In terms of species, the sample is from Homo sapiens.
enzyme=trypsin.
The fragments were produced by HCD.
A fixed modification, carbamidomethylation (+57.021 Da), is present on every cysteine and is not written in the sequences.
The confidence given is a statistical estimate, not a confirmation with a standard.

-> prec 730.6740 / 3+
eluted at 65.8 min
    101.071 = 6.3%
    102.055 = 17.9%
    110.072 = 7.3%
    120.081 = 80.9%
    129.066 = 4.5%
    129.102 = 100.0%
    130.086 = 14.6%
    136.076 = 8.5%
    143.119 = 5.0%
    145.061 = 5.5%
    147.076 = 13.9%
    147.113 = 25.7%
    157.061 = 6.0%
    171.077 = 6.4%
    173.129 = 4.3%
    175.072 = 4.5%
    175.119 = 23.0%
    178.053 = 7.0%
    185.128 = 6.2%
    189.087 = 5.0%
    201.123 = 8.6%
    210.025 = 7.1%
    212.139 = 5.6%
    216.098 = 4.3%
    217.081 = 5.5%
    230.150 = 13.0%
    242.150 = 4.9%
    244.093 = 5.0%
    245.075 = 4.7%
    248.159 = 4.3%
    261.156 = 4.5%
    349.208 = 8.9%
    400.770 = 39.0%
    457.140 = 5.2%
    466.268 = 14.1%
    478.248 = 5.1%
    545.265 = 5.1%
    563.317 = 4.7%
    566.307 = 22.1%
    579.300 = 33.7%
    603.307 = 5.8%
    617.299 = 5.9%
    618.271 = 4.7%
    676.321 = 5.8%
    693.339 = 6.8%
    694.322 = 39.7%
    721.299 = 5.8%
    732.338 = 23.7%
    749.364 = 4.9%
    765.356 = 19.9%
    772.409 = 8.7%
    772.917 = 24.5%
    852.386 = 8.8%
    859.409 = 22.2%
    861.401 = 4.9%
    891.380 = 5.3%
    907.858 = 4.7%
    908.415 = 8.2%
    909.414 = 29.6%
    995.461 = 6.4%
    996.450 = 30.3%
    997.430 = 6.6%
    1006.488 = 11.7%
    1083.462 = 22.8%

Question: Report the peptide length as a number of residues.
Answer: It has 21 residues.

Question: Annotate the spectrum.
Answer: 147.113: y1 | 248.159: y2 | 349.208: y3 | 478.248: y4 | 579.300: y5 | 694.322: y6 | 765.356: y7 | 852.386: y8 | 909.414: y9 | 996.450: y10 | 1083.462: y11 | 230.150: b2 | 617.299: b6 | 859.409: b8 | 1006.488: b9 | 129.102: y1-H2O | 130.086: y1-NH3 | 676.321: y6-H2O | 212.139: b2-H2O | 545.265: b10-H2O²⁺ | 145.061: int(SG) | 147.076: int(SS-CO) | 157.061: int(SS-H2O) | 171.077: int(TS-H2O) | 175.072: int(SS) | 189.087: int(TS) | 216.098: int(GSA) | 217.081: int(SE) | 244.093: int(EN) | 102.055: imm E | 120.081: imm F

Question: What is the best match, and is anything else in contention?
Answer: TKSENGLEFTSSGSAN(+0.98)TETTK
Chance of being right: 99%
Runners-up: none found

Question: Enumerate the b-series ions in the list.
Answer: b2, b6, b8 and b9.